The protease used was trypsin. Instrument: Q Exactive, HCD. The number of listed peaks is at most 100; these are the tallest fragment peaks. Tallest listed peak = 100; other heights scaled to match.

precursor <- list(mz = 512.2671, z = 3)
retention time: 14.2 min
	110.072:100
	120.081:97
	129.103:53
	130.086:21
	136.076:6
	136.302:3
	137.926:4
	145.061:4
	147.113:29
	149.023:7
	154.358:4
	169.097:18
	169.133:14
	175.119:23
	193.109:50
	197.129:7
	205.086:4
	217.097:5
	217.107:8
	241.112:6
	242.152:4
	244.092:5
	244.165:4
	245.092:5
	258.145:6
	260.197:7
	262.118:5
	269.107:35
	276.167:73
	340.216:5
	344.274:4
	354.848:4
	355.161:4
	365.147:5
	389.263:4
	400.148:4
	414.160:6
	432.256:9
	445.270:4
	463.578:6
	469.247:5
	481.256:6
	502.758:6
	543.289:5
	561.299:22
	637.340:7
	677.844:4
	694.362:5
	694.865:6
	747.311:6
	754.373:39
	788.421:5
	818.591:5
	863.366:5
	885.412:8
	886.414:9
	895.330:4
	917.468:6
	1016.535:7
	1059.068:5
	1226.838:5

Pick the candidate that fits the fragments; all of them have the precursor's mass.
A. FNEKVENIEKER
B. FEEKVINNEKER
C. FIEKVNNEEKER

Candidate A: FNEKVENIEKER. The b and y ions that match come to 9 for A, 4 for B and 4 for C.

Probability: 99%
Fragment annotation: 120.081 = imm. F; 175.119 = y1; 561.299 = y4; 432.256 = y3; 637.340 = y10(2+); 1016.535 = y8; 917.468 = y7; 694.865 = y11(2+) iso1; 788.421 = y6; 245.092 = b2-NH3; 694.362 = y11(2+); 543.289 = y4-H2O; 262.118 = b2